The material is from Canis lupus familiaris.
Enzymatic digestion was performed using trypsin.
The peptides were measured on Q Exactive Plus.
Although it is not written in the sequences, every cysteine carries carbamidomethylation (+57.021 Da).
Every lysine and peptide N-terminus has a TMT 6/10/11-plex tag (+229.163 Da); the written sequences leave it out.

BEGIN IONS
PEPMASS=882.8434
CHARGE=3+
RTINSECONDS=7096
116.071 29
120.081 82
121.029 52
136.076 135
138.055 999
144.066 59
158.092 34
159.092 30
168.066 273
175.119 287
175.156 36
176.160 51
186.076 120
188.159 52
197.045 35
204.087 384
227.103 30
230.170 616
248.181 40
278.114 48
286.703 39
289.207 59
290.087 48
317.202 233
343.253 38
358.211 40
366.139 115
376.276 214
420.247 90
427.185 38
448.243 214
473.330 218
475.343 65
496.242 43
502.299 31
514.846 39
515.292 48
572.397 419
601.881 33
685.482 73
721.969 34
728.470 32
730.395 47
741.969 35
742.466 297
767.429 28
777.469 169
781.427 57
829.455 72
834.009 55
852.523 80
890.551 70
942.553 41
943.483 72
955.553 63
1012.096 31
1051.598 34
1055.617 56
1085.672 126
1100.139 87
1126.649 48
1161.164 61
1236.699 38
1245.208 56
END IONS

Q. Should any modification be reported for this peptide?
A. Negative.

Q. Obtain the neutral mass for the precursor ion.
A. Applying (m/z − 1.00728) × 3 yields 2645.508 Da.

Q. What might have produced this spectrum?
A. SMPPSVDFNKPFLIIIVDR (prob. 99%)

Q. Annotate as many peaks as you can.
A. y1 = 175.119; y4 = 502.299; y6 = 728.470; y9 = 1085.672; y10²⁺ = 721.969; y12²⁺ = 852.523; y17²⁺ = 1100.139; b1 = 317.202; b2 = 448.243; b7 = 943.483; b10²⁺ = 781.427; b18²⁺ = 1236.699; y1-NH3 = 158.092; a1 = 289.207; a2 = 420.247; PFL internal = 358.211; PPSVD internal = 496.242; immonium F = 120.081; whole tag = 230.170

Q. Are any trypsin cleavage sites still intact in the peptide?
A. None.